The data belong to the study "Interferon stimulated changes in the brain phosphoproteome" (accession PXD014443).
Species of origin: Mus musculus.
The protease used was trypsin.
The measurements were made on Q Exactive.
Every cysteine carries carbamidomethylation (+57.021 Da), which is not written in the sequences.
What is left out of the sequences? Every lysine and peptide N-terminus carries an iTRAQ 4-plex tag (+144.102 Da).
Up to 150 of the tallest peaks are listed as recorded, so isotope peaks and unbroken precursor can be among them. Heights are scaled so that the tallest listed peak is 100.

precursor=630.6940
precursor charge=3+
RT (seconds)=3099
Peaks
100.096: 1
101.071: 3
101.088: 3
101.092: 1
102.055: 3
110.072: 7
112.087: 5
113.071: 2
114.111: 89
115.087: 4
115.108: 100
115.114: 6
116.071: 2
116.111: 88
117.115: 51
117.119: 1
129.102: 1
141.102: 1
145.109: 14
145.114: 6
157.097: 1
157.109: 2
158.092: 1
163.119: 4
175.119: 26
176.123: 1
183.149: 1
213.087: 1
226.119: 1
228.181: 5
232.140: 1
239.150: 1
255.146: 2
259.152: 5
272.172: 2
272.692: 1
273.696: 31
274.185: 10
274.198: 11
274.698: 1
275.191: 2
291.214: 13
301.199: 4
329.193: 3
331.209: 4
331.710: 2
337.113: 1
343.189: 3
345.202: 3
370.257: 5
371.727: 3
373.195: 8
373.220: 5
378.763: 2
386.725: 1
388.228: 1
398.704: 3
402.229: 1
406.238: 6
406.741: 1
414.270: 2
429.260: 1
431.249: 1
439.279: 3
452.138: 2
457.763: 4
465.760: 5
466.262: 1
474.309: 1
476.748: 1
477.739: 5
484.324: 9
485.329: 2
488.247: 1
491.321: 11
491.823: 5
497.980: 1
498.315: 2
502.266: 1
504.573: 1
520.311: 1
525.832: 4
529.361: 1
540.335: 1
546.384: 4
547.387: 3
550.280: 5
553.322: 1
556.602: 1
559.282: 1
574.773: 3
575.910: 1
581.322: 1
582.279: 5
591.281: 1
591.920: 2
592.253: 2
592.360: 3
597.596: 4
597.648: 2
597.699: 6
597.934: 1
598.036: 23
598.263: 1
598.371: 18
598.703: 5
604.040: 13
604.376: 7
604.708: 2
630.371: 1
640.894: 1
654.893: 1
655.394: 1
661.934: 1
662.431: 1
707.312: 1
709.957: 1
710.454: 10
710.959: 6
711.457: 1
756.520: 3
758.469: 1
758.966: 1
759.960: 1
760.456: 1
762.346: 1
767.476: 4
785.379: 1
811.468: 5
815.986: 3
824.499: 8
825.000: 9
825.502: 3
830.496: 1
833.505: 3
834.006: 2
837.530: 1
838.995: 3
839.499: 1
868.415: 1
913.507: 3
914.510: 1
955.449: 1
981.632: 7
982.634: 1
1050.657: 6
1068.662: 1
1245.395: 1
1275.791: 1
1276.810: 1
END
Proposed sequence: NNPKS(ph)PQKPIVR
Estimated probability: 99%
Other candidates: n/a
PTMs: phosphorylation on S5 | Calculated monoisotopic mass: 1889.0614 Da | Mass error: -0.6 ppm | Cleavages seen: 8 of 11 | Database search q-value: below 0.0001 | Source protein: Serine/threonine-protein kinase B-raf (Braf, P28028) | Residues: 131-142 | Precursor neutral mass: 1889.060 Da | Stretches of unproven order: P3-K4, P6-Q7, P9-I10
Assignments: 101.071 -> Imm-Q | 112.087 -> Imm-R-NH3 | 114.111 -> tag reporter | 115.108 -> tag reporter | 115.114 -> tag reporter | 116.111 -> tag reporter | 117.115 -> tag reporter | 117.119 -> tag reporter | 145.109 -> whole tag | 157.109 -> y1-H2O | 158.092 -> y1-NH3 | 175.119 -> y1 | 176.123 -> y1 iso1 | 259.152 -> b1 | 274.185 -> y2 | 275.191 -> y2 iso1 | 345.202 -> a2 | 371.727 -> b4(2+) | 373.195 -> b2 | 378.763 -> y5(2+) | 406.238 -> b5-H3PO4(2+) | 406.741 -> b5-H3PO4(2+) iso1 | 484.324 -> y4 | 485.329 -> y4 iso1 | 491.321 -> y7(2+) | 491.823 -> y7(2+) iso1 | 498.315 -> int PQK | 525.832 -> y8-H3PO4(2+) | 598.036 -> prec-H3PO4(3+) | 598.371 -> prec-H3PO4(3+) iso1 | 598.703 -> prec-H3PO4(3+) iso2 | 654.893 -> b8-H3PO4(2+) | 655.394 -> b8-H3PO4(2+) iso1 | 661.934 -> y9-H3PO4(2+) | 662.431 -> y9-H3PO4(2+) iso1 | 710.454 -> y10-H3PO4(2+) | 710.959 -> y10-H3PO4(2+) iso1 | 711.457 -> y10-H3PO4(2+) iso2 | 756.520 -> y5 | 759.960 -> b10-H3PO4(2+) | 760.456 -> b10-H3PO4(2+) iso1 | 767.476 -> y11-H3PO4(2+) | 811.468 -> b5-H3PO4 | 981.632 -> y7 | 982.634 -> y7 iso1 | 1050.657 -> y8-H3PO4